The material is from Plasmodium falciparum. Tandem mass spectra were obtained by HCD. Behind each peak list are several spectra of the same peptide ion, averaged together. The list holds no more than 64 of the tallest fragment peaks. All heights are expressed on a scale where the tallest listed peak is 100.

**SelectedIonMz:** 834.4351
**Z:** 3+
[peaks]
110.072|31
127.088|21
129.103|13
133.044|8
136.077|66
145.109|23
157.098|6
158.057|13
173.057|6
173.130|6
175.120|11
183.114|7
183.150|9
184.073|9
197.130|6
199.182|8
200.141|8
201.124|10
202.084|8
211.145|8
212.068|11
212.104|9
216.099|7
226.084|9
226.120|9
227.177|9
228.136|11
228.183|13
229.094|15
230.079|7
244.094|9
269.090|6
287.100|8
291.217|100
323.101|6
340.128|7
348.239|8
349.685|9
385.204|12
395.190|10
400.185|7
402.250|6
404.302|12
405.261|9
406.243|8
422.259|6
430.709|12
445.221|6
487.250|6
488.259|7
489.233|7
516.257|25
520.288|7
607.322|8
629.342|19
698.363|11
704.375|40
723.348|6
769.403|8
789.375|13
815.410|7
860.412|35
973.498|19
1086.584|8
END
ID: (itraq4)-GENAIC(cam)AILLLENNQPSNDK(itraq4) (prob. 0.99)
Modified residues: an iTRAQ 4-plex tag on the N-terminus, carbamidomethylation on C6 and an iTRAQ 4-plex tag on K20
Formula: C100[13C]6H177N29[15N]2O36S
Calculated monoisotopic mass: 2500.2835 Da
Explained intensity: 40%
Cleavages seen: 12 of 19
Order not fixed by the main ion series: G1-N3, L10-Q15
Fragment matches: 291.217 y1+, 704.375 y5+, 860.412 b7+, 516.257 b4+, 145.109 intact tag, 973.498 b8+, 629.342 b5+, 789.375 b6+, 1086.584 b9+, 133.044 C(cam) immonium, 406.243 y2+, 607.322 y4+, 520.288 y3+, 815.410 y6-NH3+, 488.259 a4+, 445.221 b3+